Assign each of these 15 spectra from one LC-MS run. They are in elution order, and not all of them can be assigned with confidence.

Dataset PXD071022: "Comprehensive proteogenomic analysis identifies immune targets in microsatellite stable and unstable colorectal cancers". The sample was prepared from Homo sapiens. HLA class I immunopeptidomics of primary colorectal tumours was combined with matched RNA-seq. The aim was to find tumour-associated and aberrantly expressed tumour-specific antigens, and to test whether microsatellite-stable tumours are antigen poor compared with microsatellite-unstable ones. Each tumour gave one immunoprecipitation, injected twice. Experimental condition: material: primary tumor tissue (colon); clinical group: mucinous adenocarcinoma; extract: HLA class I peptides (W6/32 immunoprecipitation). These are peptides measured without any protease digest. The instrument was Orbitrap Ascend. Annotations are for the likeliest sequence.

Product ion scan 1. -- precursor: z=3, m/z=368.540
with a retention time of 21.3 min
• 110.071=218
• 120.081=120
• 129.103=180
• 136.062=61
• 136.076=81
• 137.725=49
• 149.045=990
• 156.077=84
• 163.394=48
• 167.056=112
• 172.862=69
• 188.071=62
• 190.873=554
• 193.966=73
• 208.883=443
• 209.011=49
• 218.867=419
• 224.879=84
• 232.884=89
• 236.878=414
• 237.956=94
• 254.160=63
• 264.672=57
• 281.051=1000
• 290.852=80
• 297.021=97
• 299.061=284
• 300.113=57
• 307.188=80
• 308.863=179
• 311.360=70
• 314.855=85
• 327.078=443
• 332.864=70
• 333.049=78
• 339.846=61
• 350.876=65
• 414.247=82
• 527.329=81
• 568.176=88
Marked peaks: none
Ranking: unidentified

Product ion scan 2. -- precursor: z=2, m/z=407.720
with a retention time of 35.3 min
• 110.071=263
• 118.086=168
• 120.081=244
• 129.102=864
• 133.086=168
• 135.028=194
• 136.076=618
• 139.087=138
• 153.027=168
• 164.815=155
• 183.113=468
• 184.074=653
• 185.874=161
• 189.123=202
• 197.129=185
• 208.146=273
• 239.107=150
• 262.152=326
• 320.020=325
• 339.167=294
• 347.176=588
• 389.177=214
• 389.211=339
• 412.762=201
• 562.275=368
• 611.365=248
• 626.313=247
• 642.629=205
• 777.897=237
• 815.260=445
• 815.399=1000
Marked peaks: none
Ranking: unidentified

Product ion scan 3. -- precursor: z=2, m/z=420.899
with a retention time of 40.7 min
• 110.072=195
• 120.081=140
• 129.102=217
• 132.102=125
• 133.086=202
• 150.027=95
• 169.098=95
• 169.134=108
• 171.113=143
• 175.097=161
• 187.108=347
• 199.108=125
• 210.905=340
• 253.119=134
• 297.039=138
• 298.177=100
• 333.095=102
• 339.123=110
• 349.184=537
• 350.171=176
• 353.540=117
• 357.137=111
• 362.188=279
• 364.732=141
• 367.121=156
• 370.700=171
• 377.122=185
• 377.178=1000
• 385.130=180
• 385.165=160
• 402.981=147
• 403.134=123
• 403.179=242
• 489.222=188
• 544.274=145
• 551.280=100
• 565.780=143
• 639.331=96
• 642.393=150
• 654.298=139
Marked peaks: none
Ranking: no peptide assigned

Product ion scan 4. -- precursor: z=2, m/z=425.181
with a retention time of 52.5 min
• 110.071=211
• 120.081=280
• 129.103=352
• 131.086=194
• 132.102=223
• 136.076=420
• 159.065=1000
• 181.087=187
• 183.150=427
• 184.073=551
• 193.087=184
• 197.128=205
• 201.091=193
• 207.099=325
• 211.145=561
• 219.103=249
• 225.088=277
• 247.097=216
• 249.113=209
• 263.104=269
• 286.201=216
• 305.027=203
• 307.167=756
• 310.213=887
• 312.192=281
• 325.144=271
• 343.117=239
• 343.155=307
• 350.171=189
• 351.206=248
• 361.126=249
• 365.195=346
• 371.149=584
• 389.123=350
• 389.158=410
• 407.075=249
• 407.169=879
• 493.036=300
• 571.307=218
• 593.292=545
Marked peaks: none
Ranking: unassigned

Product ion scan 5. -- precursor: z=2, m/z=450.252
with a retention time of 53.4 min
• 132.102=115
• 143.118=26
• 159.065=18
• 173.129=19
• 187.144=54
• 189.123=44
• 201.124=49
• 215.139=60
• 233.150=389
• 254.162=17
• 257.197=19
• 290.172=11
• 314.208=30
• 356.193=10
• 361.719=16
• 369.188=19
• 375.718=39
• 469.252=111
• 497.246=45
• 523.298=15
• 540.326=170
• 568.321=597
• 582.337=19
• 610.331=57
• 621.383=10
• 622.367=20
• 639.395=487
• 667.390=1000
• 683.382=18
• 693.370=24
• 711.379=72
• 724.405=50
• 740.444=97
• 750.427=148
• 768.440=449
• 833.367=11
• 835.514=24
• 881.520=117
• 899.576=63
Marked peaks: y1 +L = 132.102; y2 +G = 189.123; y3 +T = 290.172; b2 +RP = 254.162; b3 +D = 369.188; b4 +Q = 497.246; b5 +L = 610.331; b6 +T = 711.379; b6²⁺ = 356.193; b6-H2O = 693.370; a4 = 469.252; a5 = 582.337; a6 = 683.382
Ranking:
  RPDQLTGL - good

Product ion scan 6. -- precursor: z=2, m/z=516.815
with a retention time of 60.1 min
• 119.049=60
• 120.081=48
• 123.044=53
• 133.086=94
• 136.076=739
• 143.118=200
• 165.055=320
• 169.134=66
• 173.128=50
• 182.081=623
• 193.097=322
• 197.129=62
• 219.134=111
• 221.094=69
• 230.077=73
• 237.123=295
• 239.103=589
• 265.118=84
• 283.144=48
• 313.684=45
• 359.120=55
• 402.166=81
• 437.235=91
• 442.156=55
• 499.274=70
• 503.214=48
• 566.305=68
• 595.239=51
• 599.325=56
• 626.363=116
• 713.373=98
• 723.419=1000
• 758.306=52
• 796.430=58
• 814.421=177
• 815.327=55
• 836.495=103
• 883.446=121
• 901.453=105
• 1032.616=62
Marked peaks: y2 +SL = 219.134; y6 = 626.363; y6²⁺ = 313.684; y7 +P = 723.419; y8 +L = 836.495; b2 +VP = 197.129; a2 = 169.134; parent = 1032.616
Ranking:
  VPLPPPGRSL - fair

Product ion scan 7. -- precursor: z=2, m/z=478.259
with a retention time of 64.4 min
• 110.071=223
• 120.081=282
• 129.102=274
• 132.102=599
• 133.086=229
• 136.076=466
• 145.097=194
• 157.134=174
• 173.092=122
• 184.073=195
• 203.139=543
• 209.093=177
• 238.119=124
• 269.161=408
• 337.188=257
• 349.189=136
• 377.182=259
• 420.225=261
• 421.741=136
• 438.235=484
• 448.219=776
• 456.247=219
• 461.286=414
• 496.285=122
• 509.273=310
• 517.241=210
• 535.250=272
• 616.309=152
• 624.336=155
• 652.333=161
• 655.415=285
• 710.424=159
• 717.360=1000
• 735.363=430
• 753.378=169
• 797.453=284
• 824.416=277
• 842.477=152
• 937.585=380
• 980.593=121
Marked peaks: y1 +L = 132.102; y2 +A = 203.139; b7 = 652.333; b8 +T = 753.378; b9 +A = 824.416; b2-H2O = 209.093; b4-H2O = 377.182; b5-H2O = 448.219; b6-H2O = 535.250; b8-H2O = 735.363; a7 = 624.336; int(PAPA) = 337.188; int(PASVT) = 456.247
Ranking:
  EPAPASVTAL - good

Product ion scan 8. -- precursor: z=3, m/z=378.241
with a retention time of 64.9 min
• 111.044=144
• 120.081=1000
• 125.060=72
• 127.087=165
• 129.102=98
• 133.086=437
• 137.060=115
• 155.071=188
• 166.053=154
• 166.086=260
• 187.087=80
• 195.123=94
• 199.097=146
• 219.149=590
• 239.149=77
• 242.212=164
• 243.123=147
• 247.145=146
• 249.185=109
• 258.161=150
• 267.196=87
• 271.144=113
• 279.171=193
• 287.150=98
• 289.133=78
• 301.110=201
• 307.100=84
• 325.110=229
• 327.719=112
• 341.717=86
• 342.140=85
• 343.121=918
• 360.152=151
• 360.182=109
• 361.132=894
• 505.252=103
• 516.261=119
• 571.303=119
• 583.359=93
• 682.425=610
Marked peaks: none
Ranking: no peptide assigned

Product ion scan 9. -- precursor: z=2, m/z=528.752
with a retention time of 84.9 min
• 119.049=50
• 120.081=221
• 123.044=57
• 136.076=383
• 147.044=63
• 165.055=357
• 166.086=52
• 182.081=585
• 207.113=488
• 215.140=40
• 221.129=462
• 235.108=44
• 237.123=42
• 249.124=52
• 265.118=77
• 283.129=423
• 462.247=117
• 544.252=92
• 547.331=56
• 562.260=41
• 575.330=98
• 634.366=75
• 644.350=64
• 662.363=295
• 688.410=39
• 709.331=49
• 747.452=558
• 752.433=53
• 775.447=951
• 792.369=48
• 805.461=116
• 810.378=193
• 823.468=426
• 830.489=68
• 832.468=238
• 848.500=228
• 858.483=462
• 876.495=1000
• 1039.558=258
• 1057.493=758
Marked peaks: none
Ranking: not identified
Seems to contain ions of: SFARLSLTY/2 at m/z 529.29, with y1 = 182.081; b2 = 235.108; y2 = 283.129; b4 = 462.247; b5 = 575.330; b6 = 662.363; y6 = 752.433; b7 = 775.447; y7 = 823.468; b8 = 876.495

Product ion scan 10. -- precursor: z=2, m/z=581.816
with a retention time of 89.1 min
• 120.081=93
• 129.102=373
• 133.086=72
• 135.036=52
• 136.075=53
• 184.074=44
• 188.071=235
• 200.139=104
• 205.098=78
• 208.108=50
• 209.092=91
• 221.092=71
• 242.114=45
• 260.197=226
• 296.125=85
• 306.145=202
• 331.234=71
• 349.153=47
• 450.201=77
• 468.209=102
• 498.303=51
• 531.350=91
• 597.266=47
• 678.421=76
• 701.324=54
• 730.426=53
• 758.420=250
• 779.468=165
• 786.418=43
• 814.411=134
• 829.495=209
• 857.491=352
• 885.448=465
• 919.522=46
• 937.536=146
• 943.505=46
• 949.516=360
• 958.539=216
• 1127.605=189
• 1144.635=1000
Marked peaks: y1 +W = 205.098; y2 +T = 306.145; b4 = 498.303; b6 +PY = 758.420; b7 +V = 857.491; b8 +T = 958.539; a6 = 730.426; a7 = 829.495; imm(Y) = 136.075
Ranking:
  RIVEPYVTW - good

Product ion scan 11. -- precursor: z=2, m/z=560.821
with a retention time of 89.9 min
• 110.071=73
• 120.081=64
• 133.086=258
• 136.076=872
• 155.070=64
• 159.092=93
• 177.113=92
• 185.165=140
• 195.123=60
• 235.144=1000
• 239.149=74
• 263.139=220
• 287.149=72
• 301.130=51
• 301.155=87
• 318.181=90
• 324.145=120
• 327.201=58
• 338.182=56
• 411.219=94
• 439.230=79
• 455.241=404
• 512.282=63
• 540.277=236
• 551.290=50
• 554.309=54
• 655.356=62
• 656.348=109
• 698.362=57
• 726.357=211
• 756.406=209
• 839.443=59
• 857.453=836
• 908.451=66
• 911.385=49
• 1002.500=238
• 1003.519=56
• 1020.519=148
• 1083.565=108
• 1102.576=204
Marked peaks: none
Ranking: no reliable match
Seems to contain ions of: VYTTTVHWL/2 at m/z 560.30, with b2 = 263.139; y2 = 318.181; y3 = 455.241; y4 = 554.309; y5 = 655.356; y6 = 756.406; y7 = 857.453; y8 = 1020.519

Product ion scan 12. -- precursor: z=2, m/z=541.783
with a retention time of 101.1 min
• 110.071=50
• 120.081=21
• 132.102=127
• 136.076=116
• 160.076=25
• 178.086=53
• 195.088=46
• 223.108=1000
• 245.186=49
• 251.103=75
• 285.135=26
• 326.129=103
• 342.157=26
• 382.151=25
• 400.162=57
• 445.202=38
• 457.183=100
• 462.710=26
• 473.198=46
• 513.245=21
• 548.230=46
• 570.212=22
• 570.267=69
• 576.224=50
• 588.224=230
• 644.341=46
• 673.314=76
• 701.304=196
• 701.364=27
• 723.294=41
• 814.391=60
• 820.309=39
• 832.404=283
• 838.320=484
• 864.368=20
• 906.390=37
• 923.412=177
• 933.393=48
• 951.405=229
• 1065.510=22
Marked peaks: none
Ranking: no reliable match
Seems to contain ions of: SYMGHFDLL/2 at m/z 541.75, with y1 = 132.102; y2 = 245.186; b2 = 251.103; b5 = 576.224; y5 = 644.341; y6 = 701.364; b6 = 723.294; y7 = 832.404; b7 = 838.320; b8 = 951.405

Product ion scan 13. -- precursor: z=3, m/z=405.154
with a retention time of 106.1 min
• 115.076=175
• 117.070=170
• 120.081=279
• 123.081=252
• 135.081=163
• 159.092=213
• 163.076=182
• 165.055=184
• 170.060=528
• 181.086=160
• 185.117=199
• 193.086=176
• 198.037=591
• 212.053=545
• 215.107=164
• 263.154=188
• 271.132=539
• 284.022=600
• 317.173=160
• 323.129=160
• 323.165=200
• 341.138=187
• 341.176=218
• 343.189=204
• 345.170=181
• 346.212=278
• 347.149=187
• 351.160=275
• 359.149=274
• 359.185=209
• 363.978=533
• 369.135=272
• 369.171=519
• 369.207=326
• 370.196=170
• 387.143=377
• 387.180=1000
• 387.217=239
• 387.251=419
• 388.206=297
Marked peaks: none
Ranking: none found

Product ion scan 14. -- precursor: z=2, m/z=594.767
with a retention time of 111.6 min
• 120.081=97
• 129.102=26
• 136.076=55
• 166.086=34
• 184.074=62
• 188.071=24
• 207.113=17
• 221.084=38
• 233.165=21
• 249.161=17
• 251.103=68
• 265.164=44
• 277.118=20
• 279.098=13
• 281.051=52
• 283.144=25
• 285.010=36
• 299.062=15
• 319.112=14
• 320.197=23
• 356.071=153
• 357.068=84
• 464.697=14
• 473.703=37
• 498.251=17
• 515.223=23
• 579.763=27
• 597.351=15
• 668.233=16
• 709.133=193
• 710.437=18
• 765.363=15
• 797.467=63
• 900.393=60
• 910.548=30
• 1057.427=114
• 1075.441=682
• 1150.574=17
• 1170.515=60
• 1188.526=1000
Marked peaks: none
Ranking: none found

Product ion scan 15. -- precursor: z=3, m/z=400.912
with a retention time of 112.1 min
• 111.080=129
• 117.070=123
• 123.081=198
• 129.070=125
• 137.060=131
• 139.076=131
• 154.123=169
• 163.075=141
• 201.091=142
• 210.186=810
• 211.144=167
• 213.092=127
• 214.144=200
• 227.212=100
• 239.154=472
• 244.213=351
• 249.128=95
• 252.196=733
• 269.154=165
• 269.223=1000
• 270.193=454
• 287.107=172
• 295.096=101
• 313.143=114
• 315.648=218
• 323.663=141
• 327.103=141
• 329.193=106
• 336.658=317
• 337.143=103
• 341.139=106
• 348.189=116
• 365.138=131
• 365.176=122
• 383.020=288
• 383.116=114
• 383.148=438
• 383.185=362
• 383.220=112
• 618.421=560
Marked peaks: none
Ranking: no confident match